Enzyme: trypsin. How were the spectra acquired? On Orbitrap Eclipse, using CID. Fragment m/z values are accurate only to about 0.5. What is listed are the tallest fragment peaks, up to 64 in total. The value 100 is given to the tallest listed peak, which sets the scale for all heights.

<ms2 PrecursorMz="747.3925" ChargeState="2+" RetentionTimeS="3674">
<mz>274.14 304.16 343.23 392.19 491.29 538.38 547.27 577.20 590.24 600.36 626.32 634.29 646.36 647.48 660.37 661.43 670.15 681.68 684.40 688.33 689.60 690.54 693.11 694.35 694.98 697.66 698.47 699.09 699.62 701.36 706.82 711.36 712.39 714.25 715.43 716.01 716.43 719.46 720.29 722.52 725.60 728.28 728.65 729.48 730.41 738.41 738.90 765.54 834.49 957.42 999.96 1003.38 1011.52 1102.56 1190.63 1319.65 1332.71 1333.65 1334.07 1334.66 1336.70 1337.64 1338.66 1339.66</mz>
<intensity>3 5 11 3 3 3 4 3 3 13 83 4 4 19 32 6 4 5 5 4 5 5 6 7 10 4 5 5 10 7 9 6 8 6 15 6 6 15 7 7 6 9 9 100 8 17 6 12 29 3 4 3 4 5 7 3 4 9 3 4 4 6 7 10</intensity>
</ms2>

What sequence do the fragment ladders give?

Precursor m/z 747.3925 at 2+ works out to 1492.770 Da neutral mass.

y ions read from the C-terminal end; the starting point is water plus a proton (19.018):
y2 304.16: +285.14 = possibly E + R, or V + W
y? 547.27: +243.11 = possibly D + Q, or E + N, or G + W, or R + S
y? 660.37: +113.10 = L/I
y? 1003.38: +343.01 = a gap, not read here
y? 1102.56: +99.18 = V
Gap between the last y ion and the whole peptide (MH+): 391.22 = S with the terminal +304.21

b series, N-terminal end first, starting from the mass of a proton (1.007):
b1 392.19: +391.18 = S with the terminal +304.21
b2 491.29: +99.10 = V
b3 590.24: +98.95 = V
b4 719.46: +129.22 = E
b5 834.49: +115.03 = D
b? 1190.63: +356.14 = a gap, not read here
b? 1319.65: +129.02 = E
Spacing between the final b ion and MH+ minus water: 156.12 = R

Result: [TMTpro]-SVVEDL[243.11]ER, incomplete where a mass is shown. L is written for L/I.

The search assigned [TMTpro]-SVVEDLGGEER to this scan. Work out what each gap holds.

GGE accounts for the 243.11 gap (calc. 243.086).
Total: 1492.769 Da calculated, 1492.770 Da from the precursor.

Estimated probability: 99%
Fragment ions: 274.14: y5++; 304.16: y2; 392.19: b1; 491.29: b2; 547.27: y5; 590.24: b3; 660.37: y6; 661.43: y6 13C; 701.36: b4-H2O; 719.46: b4; 720.29: b4 13C; 738.41: parent-H2O++; 834.49: b5; 1003.38: y9; 1102.56: y10; 1190.63: b9; 1319.65: b10